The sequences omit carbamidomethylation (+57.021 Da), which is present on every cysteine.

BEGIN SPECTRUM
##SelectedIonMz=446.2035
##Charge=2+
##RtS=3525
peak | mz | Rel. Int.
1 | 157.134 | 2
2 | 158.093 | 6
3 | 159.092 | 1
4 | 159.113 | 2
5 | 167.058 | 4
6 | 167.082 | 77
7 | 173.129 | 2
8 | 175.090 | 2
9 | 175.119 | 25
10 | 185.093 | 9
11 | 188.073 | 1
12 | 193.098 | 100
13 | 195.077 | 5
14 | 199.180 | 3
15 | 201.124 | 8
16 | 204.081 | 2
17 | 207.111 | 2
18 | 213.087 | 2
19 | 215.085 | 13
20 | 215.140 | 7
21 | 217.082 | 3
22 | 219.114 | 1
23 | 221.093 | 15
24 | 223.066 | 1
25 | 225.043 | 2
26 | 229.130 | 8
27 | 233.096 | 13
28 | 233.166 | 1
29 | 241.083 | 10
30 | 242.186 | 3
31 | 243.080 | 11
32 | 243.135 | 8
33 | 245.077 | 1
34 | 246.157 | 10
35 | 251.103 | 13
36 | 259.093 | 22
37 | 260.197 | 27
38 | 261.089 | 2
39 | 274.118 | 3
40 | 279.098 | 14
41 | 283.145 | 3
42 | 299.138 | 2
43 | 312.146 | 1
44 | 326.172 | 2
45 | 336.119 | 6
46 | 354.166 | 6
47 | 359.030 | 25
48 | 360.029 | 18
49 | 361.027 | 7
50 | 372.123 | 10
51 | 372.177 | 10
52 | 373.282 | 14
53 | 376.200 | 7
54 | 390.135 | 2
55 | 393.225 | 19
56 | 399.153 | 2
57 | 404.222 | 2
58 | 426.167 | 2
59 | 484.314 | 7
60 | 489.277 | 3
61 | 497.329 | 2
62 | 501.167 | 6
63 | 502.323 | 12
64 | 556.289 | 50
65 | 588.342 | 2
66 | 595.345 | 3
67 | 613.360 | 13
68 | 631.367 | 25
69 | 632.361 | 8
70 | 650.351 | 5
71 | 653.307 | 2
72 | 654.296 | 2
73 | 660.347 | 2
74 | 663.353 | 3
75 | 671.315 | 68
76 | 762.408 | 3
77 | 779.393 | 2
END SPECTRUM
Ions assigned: 175.119 y1 +R; 246.157 y2 +A; 393.225 y3 +F; 556.289 y4 +Y; 671.315 y5 +D; 221.093 b2 +GY; 336.119 b3 +D; 158.093 y1-NH3; 229.130 y2-NH3; 376.200 y3-NH3; 653.307 y5-H2O; 654.296 y5-NH3; 193.098 a2; 426.167 int(DYF)
Best match: GYDYFAR (0.99)
Modified residues: none
Bond coverage: 5 of 6
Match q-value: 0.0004
Residues whose order the peaks leave open: G1-Y2
Probable second peptide in the scan: EMEELLK (2+), giving 260.197 y2; 261.089 b2; 373.282 y3; 390.135 b3; 502.323 y4; 631.367 y5; 762.408 y6

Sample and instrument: Conditions of this sample: organism: Thalassiosira pseudonana; strain: CCMP1335; material: whole cells; treatment: cobalt added (no zinc); time: log phase; medium: EDTA-buffered trace metal seawater medium. Proteins were cut into peptides with trypsin. Which instrument? Q Exactive.